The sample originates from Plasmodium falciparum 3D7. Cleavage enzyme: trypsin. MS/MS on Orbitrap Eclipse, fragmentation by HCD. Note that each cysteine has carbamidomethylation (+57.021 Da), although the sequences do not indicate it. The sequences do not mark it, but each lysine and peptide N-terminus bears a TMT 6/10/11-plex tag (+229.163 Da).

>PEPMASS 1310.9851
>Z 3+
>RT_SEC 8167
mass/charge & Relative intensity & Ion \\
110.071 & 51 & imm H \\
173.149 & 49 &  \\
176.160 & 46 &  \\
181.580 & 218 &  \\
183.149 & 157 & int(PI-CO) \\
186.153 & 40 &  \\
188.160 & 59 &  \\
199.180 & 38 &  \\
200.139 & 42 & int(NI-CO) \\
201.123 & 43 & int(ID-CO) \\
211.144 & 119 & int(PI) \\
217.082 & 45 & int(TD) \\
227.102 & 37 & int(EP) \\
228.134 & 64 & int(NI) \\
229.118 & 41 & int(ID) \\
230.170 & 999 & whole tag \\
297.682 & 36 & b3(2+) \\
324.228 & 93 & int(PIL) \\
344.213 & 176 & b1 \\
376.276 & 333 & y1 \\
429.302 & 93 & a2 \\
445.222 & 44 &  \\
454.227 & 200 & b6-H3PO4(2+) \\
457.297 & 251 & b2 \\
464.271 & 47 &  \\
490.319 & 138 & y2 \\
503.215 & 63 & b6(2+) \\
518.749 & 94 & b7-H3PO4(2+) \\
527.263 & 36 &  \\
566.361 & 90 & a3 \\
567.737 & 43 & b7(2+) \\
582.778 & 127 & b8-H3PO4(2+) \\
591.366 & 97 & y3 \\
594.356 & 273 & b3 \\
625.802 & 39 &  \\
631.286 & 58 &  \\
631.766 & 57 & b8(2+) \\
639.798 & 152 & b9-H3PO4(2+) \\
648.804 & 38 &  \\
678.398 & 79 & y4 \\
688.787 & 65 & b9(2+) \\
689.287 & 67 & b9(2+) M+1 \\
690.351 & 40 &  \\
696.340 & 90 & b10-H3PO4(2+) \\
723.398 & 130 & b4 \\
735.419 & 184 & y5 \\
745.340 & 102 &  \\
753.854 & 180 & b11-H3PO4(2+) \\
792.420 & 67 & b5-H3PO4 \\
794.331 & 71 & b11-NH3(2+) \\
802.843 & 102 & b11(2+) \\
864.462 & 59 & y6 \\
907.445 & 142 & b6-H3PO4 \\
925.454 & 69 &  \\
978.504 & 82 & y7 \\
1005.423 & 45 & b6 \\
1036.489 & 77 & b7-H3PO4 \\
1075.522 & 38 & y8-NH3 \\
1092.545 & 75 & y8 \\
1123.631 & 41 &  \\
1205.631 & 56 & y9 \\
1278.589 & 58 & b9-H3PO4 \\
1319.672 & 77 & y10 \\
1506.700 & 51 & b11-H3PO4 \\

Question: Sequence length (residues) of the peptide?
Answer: Length: 30 residues.

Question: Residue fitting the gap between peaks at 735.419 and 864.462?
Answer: Gap: 129.043 | Match: glutamate (E) | Residue mass: 129.043

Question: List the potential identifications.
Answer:
#1 NLHES[Phospho]DEQNIDILTDEPILLNLNNEGSTNK	firm, 99%

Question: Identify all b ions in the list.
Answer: b1, b2, b3, b4, b6, b7, b8, b9 and b11.

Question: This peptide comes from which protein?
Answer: Uncharacterized protein (PF3D7_1238500, Q8I538), residues 689 to 718.

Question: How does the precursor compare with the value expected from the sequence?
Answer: m/z calculated: 1310.9840. Resulting error: +0.8 ppm.